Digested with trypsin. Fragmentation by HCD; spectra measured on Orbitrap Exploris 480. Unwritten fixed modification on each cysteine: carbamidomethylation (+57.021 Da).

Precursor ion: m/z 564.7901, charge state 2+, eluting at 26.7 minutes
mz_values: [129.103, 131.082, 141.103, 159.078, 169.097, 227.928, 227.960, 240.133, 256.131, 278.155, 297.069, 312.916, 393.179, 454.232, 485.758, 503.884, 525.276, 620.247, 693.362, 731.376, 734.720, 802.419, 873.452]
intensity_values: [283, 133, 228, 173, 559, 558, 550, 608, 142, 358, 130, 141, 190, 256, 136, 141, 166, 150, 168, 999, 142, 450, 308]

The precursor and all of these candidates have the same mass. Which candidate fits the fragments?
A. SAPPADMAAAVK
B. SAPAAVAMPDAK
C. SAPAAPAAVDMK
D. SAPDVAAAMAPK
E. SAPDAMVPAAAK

SAPAAPAAVDMK, candidate C. Series b and y, matched ions: 4 for A, 6 for B, 8 for C, 4 for D and 4 for E.

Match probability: 0.99
Assigned peaks: {"y_2": 278.155, "y_3": 393.179, "y_7": 731.376, "y_8": 802.419, "y_9": 873.452, "y_10^2+": 485.758, "b_2": 159.078, "b_3": 256.131, "y_1-H2O": 129.103, "a_2": 131.082, "int. AP-CO": 141.103, "int. AP": 169.097, "int. PAAVD": 454.232}